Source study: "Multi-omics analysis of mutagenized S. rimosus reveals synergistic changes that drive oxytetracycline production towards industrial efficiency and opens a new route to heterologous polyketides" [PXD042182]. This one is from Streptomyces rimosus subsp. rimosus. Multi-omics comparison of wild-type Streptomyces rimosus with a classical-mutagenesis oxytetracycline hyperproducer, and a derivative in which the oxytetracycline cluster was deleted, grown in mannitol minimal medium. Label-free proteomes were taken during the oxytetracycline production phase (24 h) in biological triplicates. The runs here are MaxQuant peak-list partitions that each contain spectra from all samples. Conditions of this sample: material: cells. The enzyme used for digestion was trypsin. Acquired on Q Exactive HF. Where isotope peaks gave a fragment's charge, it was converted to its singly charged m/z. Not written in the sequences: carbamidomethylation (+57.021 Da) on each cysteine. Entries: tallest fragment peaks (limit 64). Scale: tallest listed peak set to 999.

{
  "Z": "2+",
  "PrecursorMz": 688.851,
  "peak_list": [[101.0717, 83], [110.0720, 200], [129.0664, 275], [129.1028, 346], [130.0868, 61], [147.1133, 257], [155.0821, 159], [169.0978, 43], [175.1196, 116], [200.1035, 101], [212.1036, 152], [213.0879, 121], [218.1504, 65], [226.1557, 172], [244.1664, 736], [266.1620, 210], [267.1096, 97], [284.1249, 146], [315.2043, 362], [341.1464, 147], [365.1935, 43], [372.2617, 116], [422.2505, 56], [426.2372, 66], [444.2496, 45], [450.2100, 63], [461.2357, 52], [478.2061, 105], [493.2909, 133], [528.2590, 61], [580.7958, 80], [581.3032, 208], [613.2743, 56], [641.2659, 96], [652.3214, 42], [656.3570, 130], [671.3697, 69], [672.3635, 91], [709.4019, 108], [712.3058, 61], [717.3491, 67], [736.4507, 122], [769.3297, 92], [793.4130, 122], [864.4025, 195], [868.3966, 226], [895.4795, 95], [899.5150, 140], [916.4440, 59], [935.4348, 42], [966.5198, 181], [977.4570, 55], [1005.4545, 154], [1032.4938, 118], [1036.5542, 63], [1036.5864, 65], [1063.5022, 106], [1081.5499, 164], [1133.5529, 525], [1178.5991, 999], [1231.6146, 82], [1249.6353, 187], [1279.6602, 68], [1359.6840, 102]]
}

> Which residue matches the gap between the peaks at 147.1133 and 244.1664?
Subtraction gives 97.0531, which matches the residue mass of proline (P) (97.0528).

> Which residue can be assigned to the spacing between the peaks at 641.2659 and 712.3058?
Observed difference: 71.0399. Matching residue: alanine (A). Residue mass: 71.0371.

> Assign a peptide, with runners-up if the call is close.
PNEHYAGVHKPK (very likely)

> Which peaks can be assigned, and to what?
147.11 → y1
244.17 → y2
372.26 → y3
736.45 → y7
899.52 → y8
1279.66 → y11
212.10 → b2
341.15 → b3
478.21 → b4
641.27 → b5
712.31 → b6
769.33 → b7
868.40 → b8
1005.45 → b9
1133.55 → b10
129.10 → y1-18
130.09 → y1-17
226.16 → y2-18
450.21 → a4
613.27 → a5
977.46 → a9
365.19 → int. AGVH
422.25 → int. GVHK
110.07 → H immonium

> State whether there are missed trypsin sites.
Zero missed sites.

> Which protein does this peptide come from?
Oligopeptide-binding protein OppA (oppA2, A0ABY3YZP0), residues 227 to 238.

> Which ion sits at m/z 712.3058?
m/z 712.3058 is due to b6, that is, the first 6 residues (PNEHYA), charge 1+.